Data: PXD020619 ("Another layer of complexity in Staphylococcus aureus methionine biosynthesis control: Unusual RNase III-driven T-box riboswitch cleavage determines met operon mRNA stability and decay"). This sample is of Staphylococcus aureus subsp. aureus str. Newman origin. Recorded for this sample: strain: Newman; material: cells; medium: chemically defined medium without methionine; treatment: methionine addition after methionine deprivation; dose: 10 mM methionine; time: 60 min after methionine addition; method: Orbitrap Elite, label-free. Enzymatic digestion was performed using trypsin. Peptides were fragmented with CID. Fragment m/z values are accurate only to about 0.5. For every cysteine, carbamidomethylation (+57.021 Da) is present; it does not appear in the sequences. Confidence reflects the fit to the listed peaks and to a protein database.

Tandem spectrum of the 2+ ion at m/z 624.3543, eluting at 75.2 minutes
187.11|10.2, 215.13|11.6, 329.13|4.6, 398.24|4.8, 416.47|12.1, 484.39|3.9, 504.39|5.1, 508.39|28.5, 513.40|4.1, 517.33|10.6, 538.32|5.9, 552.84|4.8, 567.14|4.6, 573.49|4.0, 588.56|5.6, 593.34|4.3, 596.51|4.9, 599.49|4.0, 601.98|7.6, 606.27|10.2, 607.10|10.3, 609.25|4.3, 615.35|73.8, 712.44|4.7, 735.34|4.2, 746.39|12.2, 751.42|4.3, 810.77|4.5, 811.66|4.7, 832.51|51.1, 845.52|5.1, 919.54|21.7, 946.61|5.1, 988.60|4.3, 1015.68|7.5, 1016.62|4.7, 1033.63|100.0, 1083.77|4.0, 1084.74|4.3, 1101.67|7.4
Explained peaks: y_6 = 735.34, y_7 = 832.51, y_8 = 919.54, y_9 = 1033.63, y_9 2+ = 517.33, b_2 = 215.13, b_3 = 329.13, b_5 = 513.40, b_9 = 988.60, b_10 = 1101.67, y_9-H2O = 1015.68, y_9-H2O 2+ = 508.39, b_4-H2O = 398.24, b_10-NH3 = 1084.74, a_2 = 187.11, precursor-H2O 2+ = 615.35
Interpretation: TINSPTFNIIK
ID confidence: 99%
Other possibilities: nothing close
Formula: C57H94N14O17 | Calculated mass: 1246.6921 Da | Mass error: +1.5 ppm | Explained intensity: 71% | Source protein: tRNA threonylcarbamoyladenosine biosynthesis protein TsaE (NWMN_1959, A0A0H3K9J5) | Location: 64-74 | Protein's organism: Staphylococcus aureus | Observed mass: 1246.694 Da